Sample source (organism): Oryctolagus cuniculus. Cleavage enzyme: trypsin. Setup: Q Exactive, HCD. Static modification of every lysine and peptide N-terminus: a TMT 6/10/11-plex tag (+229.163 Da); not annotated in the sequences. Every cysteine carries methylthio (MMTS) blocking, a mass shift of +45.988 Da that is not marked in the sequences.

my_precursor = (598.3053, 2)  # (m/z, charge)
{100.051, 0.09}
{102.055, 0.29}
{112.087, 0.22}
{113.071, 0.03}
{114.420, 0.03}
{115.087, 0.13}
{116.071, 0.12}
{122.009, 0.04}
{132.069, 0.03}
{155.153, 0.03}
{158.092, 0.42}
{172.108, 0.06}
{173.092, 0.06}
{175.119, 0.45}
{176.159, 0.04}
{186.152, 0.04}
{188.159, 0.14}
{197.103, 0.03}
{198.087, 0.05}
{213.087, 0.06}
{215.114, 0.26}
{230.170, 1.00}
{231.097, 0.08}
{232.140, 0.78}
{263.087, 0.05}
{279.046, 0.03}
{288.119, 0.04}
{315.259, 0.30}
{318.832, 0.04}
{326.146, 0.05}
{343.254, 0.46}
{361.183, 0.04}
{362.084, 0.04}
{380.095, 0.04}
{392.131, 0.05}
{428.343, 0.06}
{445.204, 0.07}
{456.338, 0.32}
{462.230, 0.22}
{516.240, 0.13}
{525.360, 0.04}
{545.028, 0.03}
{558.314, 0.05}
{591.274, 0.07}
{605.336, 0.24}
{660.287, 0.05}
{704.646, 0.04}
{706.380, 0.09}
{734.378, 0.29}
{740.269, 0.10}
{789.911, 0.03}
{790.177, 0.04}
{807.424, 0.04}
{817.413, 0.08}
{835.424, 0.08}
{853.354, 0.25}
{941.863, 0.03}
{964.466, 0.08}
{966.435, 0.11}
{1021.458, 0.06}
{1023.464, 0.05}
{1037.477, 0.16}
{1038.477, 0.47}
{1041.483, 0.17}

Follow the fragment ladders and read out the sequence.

Neutral mass 1194.596 Da (precursor m/z 598.3053, 2+).

y ladder, starting at 19.018 for water plus a proton, read from the C-terminus:
y1 175.119: +156.101 = R
y2 232.140: +57.021 = G
y3 361.183: +129.043 = E
y4 462.230: +101.047 = T
y5 591.274: +129.044 = E
y6 740.269: +148.995 = C(+45.99)
y7 853.354: +113.085 = L/I
Mass difference, last y ion to MH+: 342.25 = L/I with the terminal +229.16

b ions, from the N-terminus, starting at a proton (1.007):
b1 343.254: +342.247 = L/I with the terminal +229.16
b2 456.338: +113.084 = L/I
b3 605.336: +148.998 = C(+45.99)
b4 734.378: +129.042 = E
b5 835.424: +101.046 = T
b6 964.466: +129.042 = E
Step from the final b ion to the whole peptide (MH+ - H2O): 213.13 = a gap that could be G + R, or N + V

The sequence assigned to this spectrum is LLCETEGR, and its computed mass is 1194.594 Da. Telling L from I takes more than these masses.

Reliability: secure, 99%
Labelled peaks: 175.119 y1; 232.140 y2; 361.183 y3; 462.230 y4; 591.274 y5; 740.269 y6; 853.354 y7; 343.254 b1; 456.338 b2; 605.336 b3; 734.378 b4; 835.424 b5; 964.466 b6; 158.092 y1-NH3; 215.114 y2-NH3; 445.204 y4-NH3; 817.413 b5-H2O; 315.259 a1; 428.343 a2; 706.380 a4; 807.424 a5; 213.087 int. ET-H2O; 231.097 int. ET; 263.087 int. LC; 279.046 int. CE; 288.119 int. TEG; 362.084 int. CET-H2O; 380.095 int. CET; 392.131 int. LCE; 102.055 immonium E; 112.087 immonium R-NH3; 230.170 intact tag